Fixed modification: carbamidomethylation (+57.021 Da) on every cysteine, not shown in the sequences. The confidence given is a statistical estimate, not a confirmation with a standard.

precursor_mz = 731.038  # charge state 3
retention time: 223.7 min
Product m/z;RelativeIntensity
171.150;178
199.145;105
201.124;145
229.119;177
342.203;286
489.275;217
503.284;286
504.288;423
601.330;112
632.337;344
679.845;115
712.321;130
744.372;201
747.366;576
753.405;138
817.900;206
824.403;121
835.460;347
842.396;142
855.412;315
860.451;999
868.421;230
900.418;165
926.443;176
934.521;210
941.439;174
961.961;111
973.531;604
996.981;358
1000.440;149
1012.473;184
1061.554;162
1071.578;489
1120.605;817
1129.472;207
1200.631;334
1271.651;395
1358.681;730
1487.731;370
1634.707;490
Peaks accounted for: {"835.460": "y7", "934.521": "y8 +V", "1071.578": "y9 +H", "1200.631": "y10 +E", "1271.651": "y11 +A", "1358.681": "y12 +S", "679.845": "y12(2+)", "1487.731": "y13 +E", "744.372": "y13(2+)", "817.900": "y14(2+) +F", "868.421": "y15(2+) +T", "996.981": "y18(2+) +AAD", "199.145": "b2 +VV", "171.150": "a2"}
Shortlist:
1) VVAADTFESAEHVDVFDVIK [almost certain]
Modifications: none
Elemental formula: C99H151N23O33
Calculated mass: 2190.0845 Da
Matched intensity: 36%
Precursor neutral mass: 2190.092 Da

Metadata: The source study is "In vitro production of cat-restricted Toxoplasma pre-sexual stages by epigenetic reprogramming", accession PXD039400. Organisms in this study: Homo sapiens and Toxoplasma gondii RH. Conditions of this sample: strain: RH AP2XII-1 mAID / AP2XI-2 mAID; material: infected human foreskin fibroblast cells; genotype: AP2XII-1 and AP2XI-2 conditional double knockdown (auxin-inducible degron); treatment: indole-3-acetic acid (AP2 depletion); time: 48 h; medium: DMEM with 10% fetal bovine serum. The peptides result from digestion with trypsin. Instrument used: Q Exactive HF.